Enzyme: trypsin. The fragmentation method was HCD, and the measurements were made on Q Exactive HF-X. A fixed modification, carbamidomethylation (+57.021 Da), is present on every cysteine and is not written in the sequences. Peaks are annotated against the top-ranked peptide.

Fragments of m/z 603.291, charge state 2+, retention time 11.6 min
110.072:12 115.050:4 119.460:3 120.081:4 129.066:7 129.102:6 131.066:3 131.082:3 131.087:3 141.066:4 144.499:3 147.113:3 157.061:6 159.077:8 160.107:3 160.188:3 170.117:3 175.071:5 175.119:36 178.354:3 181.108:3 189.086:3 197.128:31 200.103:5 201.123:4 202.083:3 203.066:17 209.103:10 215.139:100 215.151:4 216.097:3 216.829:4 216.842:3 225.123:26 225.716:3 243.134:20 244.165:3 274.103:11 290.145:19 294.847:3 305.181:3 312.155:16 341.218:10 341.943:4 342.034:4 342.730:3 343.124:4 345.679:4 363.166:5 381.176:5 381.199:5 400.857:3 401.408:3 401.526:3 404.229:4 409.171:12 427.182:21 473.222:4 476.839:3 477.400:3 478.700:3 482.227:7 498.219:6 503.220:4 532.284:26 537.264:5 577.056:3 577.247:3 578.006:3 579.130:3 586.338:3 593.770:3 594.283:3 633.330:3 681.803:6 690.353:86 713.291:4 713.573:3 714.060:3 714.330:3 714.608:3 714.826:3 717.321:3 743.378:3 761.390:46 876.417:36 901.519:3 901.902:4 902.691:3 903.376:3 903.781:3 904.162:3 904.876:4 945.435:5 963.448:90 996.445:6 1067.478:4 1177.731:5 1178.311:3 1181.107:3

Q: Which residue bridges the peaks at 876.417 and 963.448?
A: Observed difference: 87.031. Matching residue: serine (S). Residue mass: 87.032.

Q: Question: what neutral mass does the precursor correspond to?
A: A neutral mass of 1204.567 Da follows from (m/z − 1.00728) × 2.

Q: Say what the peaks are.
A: 175.119 is y1 +R, 290.145 is y2 +D, 532.284 is y3 +K[+114.0429], 690.353 is y5 +SA, 345.679 is y5 2+, 761.390 is y6 +A, 381.199 is y6 2+, 876.417 is y7 +D, 963.448 is y8 +S, 482.227 is y8 2+, 243.134 is b2 +EL, 743.378 is y6-H2O, 945.435 is y8-H2O, 473.222 is y8-H2O 2+, 225.123 is b2-H2O, 312.155 is b3-H2O, 427.182 is b4-H2O, 498.219 is b5-H2O, 215.139 is a2, 594.283 is p-H2O 2+, 131.082 is internal AS-CO, 141.066 is internal AS-H2O, 159.077 is internal AS, 175.071 is internal SD-CO, 201.123 is internal LS, 203.066 is internal SD, 274.103 is internal SDA

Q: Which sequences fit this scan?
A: ELSDASAK[+114.0429]DR
ID confidence: 99%
Lower-ranked matches: none in contention

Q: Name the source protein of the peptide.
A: Uncharacterized protein (A0A0F7SYW9), residues 99 to 108.

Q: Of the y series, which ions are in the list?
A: y1, y2, y3, y5, y6, y7 and y8.

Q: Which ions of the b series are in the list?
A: b2.